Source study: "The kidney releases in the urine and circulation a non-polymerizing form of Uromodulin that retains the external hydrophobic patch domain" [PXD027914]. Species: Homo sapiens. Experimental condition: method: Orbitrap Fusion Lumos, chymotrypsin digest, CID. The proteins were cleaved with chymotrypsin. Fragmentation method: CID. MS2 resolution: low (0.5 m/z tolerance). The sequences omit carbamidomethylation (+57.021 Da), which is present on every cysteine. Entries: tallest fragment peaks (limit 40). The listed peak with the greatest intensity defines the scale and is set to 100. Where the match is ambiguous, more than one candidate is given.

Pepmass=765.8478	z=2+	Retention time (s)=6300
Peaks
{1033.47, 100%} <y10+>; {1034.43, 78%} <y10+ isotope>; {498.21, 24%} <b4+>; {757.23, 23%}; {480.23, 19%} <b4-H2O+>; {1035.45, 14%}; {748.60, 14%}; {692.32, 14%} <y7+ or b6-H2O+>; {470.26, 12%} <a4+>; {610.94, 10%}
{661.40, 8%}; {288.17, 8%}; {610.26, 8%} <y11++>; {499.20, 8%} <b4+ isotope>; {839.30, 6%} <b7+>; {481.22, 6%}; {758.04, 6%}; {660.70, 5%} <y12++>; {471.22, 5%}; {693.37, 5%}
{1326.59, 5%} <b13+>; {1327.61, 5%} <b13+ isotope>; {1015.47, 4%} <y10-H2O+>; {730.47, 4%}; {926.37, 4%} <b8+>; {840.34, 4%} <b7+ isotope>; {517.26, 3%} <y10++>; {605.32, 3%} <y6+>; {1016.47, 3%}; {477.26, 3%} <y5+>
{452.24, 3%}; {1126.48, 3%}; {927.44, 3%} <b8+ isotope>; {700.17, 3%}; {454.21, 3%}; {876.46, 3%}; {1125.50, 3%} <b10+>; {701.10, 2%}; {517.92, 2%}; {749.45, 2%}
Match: (pyro)-QVTWPDESKAGGSW [99%]
Modified residues: cyclisation to pyroglutamate on the N-terminus | Theoretical neutral mass: 1529.6787 Da | Protein match: Carboxypeptidase N subunit 2 (CPN2, P22792) | Location: 455-468 | Order taken from the database: Q1-V2, P5-E7, G11-S13